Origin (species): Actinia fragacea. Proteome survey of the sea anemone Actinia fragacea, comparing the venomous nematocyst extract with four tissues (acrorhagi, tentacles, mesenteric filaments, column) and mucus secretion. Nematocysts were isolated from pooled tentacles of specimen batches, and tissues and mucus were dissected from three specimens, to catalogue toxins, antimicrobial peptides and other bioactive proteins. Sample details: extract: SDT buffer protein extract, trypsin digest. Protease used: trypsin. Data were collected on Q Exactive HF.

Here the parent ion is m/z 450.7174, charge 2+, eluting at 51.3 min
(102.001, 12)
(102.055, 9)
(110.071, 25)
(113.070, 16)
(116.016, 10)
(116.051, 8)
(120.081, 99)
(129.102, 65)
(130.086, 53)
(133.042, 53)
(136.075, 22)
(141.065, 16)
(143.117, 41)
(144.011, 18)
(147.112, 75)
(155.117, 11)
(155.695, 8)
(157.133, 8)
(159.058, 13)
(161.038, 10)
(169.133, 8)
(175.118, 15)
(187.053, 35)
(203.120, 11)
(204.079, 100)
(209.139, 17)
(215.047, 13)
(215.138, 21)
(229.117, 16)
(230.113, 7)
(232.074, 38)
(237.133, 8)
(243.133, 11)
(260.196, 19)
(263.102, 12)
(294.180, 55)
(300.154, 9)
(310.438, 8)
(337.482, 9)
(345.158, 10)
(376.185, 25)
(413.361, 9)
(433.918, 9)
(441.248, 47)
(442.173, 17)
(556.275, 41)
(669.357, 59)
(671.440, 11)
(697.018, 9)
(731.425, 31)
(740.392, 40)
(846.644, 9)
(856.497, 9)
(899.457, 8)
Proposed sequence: C[Carbamidomethyl]ALDFFK - high
PTMs: carbamidomethylation on C1
Calculated mass: 899.4211 Da
Bond coverage: 6 of 6
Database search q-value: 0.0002
Observed mass: 899.420 Da
Residues whose order the peaks leave open: none
What each peak is: [(120.081, "imm(F)"), (129.102, "y1-H2O"), (130.086, "y1-NH3"), (133.042, "a1"), (147.112, "y1"), (204.079, "a2"), (229.117, "LD internal"), (232.074, "b2"), (263.102, "DF internal"), (294.180, "y2"), (300.154, "ALD internal"), (345.158, "b3"), (376.185, "LDF internal"), (441.248, "y3"), (442.173, "b4-H2O"), (556.275, "y4"), (669.357, "y5"), (740.392, "y6")]